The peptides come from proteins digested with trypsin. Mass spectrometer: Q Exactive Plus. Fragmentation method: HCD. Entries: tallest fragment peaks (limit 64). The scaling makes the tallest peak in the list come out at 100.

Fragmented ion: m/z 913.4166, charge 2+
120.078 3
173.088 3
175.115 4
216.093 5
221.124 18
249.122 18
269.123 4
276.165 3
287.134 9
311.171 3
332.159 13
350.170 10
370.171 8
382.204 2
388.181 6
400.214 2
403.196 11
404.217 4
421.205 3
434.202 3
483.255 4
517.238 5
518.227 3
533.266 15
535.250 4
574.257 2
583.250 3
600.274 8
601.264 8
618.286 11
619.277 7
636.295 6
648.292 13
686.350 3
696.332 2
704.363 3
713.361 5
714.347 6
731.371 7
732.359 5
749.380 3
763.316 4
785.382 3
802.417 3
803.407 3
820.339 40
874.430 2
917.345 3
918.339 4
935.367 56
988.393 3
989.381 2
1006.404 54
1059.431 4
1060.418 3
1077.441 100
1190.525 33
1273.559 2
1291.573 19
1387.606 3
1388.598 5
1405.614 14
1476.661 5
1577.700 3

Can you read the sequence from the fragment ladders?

In neutral form, the 2+ precursor at m/z 913.4166 has a mass of 1824.819 Da.

y series, read from the C-terminus, starting from water plus a proton (19.018):
y2 276.165: +257.147 = tentatively E + K, or R + T, order unknown
y4 533.266: +257.101 = tentatively A + W, or E + Q, order unknown
y5 648.292: +115.026 = D
y6 763.316: +115.024 = D
y7 820.339: +57.023 = G
y8 935.367: +115.028 = a mass that would fit D
y9 1006.404: +71.037 = A
y10 1077.441: +71.037 = A
y11 1190.525: +113.084 = L/I
y12 1291.573: +101.048 = T
y13 1405.614: +114.041 = N
y14 1476.661: +71.047 = A
y15 1577.700: +101.039 = T
The whole peptide (MH+) lies 248.13 above the last y ion, matching tentatively F + T, order unknown

From a start of one proton (1.007), the b ions read from the N-terminal end:
b2 249.122: +248.115 = tentatively F + T, order unknown
b3 350.170: +101.048 = T
b4 421.205: +71.035 = A
b5 535.250: +114.045 = N
b6 636.295: +101.045 = T
b7 749.380: +113.085 = L/I

Sequence with mass gaps: [gap 248.115]TANTLAA[gap 115.028]GDD[gap 257.101][gap 257.147]. Any L could be I.

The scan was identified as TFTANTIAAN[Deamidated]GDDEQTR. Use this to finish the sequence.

- TF: calculated 248.116, observed 248.115
- N[Deamidated]: calculated 115.027, observed 115.028
- EQ: calculated 257.101, observed 257.101
- TR: calculated 257.149, observed 257.147
Its calculated mass is 1824.813 Da, and the precursor gives 1824.819.

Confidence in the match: 99%
Marked peaks: 276.165: y2+ +TR | 533.266: y4+ +EQ | 648.292: y5+ +D | 763.316: y6+ +D | 820.339: y7+ +G | 935.367: y8+ +N[Deamidated] | 1006.404: y9+ +A | 1077.441: y10+ +A | 1190.525: y11+ +I | 1291.573: y12+ +T | 1405.614: y13+ +N | 1476.661: y14+ +A | 1577.700: y15+ +T | 249.122: b2+ +TF | 350.170: b3+ +T | 421.205: b4+ +A | 535.250: b5+ +N | 636.295: b6+ +T | 749.380: b7+ +I | 918.339: y8-NH3+ | 988.393: y9-H2O+ | 989.381: y9-NH3+ | 1059.431: y10-H2O+ | 1060.418: y10-NH3+ | 1273.559: y12-H2O+ | 1387.606: y13-H2O+ | 1388.598: y13-NH3+ | 332.159: b3-H2O+ | 403.196: b4-H2O+ | 517.238: b5-H2O+ | 518.227: b5-NH3+ | 618.286: b6-H2O+ | 731.371: b7-H2O+ | 732.359: b7-NH3+ | 874.430: b9-NH3+ | 269.123: internal TAN-H2O | 287.134: internal TAN | 388.181: internal TANT | 434.202: internal FTAN